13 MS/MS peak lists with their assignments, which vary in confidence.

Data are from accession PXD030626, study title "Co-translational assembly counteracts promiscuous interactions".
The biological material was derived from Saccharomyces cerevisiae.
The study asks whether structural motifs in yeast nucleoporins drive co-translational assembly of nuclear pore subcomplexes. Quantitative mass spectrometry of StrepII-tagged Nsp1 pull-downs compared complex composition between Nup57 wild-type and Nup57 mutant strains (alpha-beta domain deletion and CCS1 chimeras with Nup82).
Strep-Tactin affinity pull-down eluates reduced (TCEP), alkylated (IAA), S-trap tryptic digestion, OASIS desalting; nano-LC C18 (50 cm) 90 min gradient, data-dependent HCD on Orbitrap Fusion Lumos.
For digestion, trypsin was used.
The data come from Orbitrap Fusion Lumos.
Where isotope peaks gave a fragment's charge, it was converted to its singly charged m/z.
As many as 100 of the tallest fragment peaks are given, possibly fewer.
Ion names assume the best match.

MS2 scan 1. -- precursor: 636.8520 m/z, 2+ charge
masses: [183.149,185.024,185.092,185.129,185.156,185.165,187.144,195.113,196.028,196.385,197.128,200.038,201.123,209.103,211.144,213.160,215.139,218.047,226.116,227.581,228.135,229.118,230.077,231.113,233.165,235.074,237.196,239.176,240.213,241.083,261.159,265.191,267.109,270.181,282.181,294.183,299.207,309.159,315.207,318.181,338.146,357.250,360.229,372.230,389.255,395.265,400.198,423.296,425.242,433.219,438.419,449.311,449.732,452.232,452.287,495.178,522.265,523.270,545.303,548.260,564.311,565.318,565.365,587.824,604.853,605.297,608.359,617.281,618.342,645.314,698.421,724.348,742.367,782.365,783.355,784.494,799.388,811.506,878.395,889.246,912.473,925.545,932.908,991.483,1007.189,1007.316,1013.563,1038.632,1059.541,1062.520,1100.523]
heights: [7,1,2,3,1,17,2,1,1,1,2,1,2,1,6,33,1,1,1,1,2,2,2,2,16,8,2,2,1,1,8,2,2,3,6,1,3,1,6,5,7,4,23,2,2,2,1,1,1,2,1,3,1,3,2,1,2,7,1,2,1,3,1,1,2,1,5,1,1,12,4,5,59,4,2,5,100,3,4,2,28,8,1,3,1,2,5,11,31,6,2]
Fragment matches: 357.250 (y(3)), 698.421 (y(6)), 811.506 (y(7)), 925.545 (y(8)), 1038.632 (y(9)), 235.074 (b(2)), 604.853 (precursor-CH4SO^2)
Assignment: SM(+15.99)INLNLNPLK (0.80)

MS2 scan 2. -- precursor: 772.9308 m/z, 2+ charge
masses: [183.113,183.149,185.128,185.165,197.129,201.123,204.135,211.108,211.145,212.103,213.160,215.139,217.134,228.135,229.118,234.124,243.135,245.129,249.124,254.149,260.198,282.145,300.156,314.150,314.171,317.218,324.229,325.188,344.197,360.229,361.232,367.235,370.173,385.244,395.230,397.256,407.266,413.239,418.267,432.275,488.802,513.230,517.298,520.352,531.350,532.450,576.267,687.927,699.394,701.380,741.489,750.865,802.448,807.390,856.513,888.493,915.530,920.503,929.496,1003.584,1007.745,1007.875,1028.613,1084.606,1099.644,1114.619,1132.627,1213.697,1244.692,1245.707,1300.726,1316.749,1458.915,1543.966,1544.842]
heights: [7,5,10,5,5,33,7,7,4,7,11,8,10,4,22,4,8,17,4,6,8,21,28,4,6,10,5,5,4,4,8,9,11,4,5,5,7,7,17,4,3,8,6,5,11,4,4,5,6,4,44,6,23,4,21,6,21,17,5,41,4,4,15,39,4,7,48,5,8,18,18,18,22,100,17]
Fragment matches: 204.135 (y(2)), 317.218 (y(3)), 418.267 (y(4)), 531.350 (y(5)), 741.489 (y(7)), 856.513 (y(8)), 1003.584 (y(9)), 1132.627 (y(10)), 1245.707 (y(11)), 1316.749 (y(12)), 229.118 (b(2)), 300.156 (b(3)), 413.239 (b(4)), 1114.619 (y(10)-H2O), 211.108 (b(2)-H2O), 282.145 (b(3)-H2O), 395.230 (b(4)-H2O), 201.123 (a(2)), 385.244 (a(4)), 183.149 (int(PI-CO)), 185.128 (int(AI)), 197.129 (int(LT-H2O)), 211.145 (int(PI)), 215.139 (int(LT)), 243.135 (int(IE)), 314.171 (int(AIE)), 324.229 (int(PIL))
Assignment: EVAIEFDPILTIGK (0.99)
Calculated mass: 1543.8498 Da
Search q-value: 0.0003
Protein's organism: Saccharomyces cerevisiae
Stretches of unproven order: E1-V2, P8-I9, G13-K14

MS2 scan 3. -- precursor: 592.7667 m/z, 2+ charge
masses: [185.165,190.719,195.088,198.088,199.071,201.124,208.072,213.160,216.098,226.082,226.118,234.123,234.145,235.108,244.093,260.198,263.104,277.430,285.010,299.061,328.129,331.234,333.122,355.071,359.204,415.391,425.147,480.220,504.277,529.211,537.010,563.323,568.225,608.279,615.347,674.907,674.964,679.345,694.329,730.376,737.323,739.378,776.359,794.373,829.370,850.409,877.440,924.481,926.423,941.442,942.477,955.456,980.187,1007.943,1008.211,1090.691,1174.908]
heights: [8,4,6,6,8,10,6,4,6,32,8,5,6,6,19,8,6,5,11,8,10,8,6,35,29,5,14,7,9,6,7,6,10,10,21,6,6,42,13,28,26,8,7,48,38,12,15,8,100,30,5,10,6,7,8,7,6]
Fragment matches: 260.198 (y(2)), 331.234 (y(3)), 679.345 (y(6)), 794.373 (y(7)), 941.442 (y(8)), 244.093 (b(2)), 615.347 (y(6)-CH4SO), 730.376 (y(7)-CH4SO), 776.359 (y(7)-H2O), 877.440 (y(8)-CH4SO), 226.082 (b(2)-H2O), 216.098 (a(2)), 333.122 (int(NM(+15.99)A))
Assignment: ENFDSNM(+15.99)AIK (0.99)
Calculated mass: 1183.5179 Da
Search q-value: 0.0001
Protein's organism: Saccharomyces cerevisiae
Stretches of unproven order: E1-N2, S5-M7, I9-K10

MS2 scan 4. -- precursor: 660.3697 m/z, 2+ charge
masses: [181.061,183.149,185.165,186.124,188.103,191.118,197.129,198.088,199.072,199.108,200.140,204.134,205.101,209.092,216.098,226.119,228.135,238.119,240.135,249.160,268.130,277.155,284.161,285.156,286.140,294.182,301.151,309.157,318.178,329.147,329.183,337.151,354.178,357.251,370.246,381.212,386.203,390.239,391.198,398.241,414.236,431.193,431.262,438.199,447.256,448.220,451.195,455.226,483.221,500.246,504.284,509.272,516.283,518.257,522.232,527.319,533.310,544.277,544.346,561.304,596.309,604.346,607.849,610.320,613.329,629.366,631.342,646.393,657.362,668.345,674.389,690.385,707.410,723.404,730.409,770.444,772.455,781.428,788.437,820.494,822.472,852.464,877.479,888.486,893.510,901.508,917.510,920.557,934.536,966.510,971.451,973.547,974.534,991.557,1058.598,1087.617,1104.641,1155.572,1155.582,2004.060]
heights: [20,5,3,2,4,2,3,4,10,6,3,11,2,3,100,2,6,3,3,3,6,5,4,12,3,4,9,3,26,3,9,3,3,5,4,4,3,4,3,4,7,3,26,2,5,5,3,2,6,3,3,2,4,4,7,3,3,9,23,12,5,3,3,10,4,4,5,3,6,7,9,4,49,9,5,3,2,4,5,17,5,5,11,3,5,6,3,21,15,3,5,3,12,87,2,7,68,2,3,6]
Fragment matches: 204.134 (y(2)), 318.178 (y(3)), 431.262 (y(4)), 544.346 (y(5)), 707.410 (y(6)), 820.494 (y(7)), 934.536 (y(8)), 991.557 (y(9)), 1104.641 (y(10)), 216.098 (b(2)), 329.183 (b(3)), 386.203 (b(4)), 500.246 (b(5)), 613.329 (b(6)), 186.124 (y(2)-H2O), 301.151 (y(3)-NH3), 414.236 (y(4)-NH3), 527.319 (y(5)-NH3), 690.385 (y(6)-NH3), 917.510 (y(8)-NH3), 974.534 (y(9)-NH3), 1087.617 (y(10)-NH3), 198.088 (b(2)-H2O), 199.072 (b(2)-NH3), 483.221 (b(5)-NH3), 596.309 (b(6)-NH3), 188.103 (a(2)), 200.140 (int(NI-CO)), 228.135 (int(NI)), 249.160 (int(IY-CO)), 277.155 (int(IY)), 285.156 (int(IGN)), 390.239 (int(IYL)), 391.198 (int(NIY)), 398.241 (int(IGNI)), 448.220 (int(GNIY)), 504.284 (int(NIYL))
Assignment: SQIGNIYLLNGK (0.99)
Calculated mass: 1318.7245 Da
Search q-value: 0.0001
Stretches of unproven order: S1-Q2, G11-K12

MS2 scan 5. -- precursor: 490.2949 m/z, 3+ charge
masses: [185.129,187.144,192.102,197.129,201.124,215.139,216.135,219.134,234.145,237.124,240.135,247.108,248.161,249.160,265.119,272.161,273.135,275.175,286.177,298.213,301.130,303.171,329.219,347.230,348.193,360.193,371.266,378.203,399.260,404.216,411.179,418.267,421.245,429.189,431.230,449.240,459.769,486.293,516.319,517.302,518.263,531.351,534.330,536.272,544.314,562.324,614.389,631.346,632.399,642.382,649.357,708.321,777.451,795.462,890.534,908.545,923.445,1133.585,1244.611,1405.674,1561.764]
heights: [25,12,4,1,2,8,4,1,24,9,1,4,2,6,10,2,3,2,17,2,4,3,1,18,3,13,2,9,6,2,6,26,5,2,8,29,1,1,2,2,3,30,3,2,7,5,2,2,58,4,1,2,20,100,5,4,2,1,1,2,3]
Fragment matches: 234.145 (y(2)), 348.193 (y(3)), 449.240 (y(4)), 431.230 (y(7)^2), 216.135 (y(2)-H2O)
Assignment: LRIKPQRQTNSK (0.55)

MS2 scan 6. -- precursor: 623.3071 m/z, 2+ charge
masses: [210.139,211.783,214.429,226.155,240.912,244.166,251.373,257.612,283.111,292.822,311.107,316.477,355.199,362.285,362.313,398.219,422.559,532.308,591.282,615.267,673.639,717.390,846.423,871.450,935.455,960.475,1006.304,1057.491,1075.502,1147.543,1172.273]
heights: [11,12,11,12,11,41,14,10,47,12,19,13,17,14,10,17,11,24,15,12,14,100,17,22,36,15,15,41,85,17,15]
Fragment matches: no ion series assigned
Assignment: no peptide assigned

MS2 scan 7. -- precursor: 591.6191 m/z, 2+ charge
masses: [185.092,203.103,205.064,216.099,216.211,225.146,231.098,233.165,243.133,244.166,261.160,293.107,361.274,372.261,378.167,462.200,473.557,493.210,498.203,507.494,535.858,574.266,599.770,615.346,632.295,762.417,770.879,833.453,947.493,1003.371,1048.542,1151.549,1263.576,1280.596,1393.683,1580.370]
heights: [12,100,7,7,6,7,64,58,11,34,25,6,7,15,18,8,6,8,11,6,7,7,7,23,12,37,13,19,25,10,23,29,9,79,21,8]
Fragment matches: no ion series assigned
Assignment: unidentified

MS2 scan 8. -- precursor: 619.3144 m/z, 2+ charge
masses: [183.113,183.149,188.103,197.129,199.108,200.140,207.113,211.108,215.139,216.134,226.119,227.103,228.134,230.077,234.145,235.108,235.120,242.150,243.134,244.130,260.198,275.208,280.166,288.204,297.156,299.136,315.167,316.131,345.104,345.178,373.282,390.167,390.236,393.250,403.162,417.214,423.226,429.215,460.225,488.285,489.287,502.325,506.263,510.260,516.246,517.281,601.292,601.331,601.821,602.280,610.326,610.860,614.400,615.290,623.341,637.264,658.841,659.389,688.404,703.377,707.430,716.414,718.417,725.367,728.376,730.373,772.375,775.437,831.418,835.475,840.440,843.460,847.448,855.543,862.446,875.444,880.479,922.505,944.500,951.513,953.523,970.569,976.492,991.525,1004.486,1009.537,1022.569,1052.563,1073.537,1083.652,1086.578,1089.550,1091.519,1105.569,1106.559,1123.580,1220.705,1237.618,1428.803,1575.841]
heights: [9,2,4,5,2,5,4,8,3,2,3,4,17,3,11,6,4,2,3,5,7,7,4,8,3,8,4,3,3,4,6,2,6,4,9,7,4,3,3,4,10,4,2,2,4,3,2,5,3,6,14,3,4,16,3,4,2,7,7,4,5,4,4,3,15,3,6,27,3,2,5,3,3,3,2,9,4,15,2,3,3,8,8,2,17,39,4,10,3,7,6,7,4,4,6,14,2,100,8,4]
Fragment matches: no ion series assigned
Assignment: none found

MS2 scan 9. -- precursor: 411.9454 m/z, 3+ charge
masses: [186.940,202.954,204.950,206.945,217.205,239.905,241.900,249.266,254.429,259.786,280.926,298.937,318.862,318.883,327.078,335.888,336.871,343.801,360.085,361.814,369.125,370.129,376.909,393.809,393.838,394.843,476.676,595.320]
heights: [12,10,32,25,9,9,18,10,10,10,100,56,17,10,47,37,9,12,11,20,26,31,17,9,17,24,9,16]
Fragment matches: no ion series assigned
Assignment: no confident match

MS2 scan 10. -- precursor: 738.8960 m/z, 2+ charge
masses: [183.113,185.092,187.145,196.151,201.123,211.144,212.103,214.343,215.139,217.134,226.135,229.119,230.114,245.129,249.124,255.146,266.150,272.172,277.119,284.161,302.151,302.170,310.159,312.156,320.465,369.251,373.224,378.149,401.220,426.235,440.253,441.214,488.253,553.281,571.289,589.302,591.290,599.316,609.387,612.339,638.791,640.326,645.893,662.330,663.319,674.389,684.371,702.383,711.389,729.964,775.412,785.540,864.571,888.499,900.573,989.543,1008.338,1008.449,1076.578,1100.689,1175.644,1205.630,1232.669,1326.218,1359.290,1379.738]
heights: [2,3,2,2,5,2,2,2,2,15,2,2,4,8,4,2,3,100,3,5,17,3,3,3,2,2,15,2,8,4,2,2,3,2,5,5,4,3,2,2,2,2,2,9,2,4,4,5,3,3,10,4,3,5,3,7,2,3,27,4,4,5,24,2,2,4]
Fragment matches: no ion series assigned
Assignment: unknown

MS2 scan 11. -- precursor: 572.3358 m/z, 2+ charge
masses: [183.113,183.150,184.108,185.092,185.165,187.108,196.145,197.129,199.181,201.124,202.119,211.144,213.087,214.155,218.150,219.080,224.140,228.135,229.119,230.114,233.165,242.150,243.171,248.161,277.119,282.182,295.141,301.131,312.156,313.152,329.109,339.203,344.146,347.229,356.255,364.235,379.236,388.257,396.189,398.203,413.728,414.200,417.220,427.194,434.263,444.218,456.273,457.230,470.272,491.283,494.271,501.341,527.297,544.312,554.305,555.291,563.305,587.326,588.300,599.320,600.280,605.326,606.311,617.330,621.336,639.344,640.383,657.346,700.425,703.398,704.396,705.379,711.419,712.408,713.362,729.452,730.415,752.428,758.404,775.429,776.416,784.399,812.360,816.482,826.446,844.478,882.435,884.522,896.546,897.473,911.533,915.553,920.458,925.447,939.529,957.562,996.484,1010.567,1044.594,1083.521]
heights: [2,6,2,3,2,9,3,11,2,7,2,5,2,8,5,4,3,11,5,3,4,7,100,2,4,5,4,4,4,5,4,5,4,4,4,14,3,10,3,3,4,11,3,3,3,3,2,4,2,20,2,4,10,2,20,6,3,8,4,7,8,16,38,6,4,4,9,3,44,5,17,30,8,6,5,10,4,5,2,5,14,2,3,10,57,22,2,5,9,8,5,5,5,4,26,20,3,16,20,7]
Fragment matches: 388.257 (y(3)), 501.341 (y(4)), 729.452 (y(6)), 844.478 (y(7)), 957.562 (y(8)), 1044.594 (y(9)), 187.108 (b(2)), 282.182 (b(3)-H2O)
Assignment: VSLDDLILQK (0.85)
Calculated mass: 1142.6547 Da
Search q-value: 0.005
Protein's organism: Saccharomyces cerevisiae
Stretches of unproven order: D5-L6, L8-K10

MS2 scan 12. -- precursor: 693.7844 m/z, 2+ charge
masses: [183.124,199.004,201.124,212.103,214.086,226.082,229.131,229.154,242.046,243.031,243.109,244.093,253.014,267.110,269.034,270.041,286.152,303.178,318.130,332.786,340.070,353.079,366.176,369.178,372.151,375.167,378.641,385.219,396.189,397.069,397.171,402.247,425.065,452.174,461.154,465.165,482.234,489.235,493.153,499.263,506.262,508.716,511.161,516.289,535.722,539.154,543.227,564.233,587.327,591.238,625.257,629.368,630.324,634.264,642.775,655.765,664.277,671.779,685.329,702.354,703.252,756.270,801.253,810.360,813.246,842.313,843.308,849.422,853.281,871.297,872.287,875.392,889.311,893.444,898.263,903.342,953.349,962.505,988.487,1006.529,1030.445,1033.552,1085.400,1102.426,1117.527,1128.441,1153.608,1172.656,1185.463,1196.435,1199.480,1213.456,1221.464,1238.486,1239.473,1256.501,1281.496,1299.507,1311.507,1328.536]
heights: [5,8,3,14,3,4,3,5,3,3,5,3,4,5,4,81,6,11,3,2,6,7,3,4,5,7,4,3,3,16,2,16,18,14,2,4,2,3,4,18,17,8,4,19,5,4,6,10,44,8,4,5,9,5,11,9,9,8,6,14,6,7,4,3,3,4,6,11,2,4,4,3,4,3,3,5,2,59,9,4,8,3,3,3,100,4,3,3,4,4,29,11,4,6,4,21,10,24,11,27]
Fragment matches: no ion series assigned
Assignment: no peptide assigned

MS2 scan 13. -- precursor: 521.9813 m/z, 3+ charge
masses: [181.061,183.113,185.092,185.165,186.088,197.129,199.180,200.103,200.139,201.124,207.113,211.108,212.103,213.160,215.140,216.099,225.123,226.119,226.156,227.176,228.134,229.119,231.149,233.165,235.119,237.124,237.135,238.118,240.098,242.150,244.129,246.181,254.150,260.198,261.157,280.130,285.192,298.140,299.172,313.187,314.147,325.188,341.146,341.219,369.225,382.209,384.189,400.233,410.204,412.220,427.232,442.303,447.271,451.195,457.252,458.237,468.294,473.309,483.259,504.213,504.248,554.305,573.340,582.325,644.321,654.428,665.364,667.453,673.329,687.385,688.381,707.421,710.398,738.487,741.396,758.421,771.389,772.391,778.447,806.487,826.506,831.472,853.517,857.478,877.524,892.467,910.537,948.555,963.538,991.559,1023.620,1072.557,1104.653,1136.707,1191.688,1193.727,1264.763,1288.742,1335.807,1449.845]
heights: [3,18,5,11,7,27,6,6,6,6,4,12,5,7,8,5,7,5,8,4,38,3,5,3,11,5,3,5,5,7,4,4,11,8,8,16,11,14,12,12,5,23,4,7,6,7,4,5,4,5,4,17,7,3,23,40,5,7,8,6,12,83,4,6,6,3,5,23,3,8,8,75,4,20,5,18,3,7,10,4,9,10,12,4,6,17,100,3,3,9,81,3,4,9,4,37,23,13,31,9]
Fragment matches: no ion series assigned
Assignment: no confident match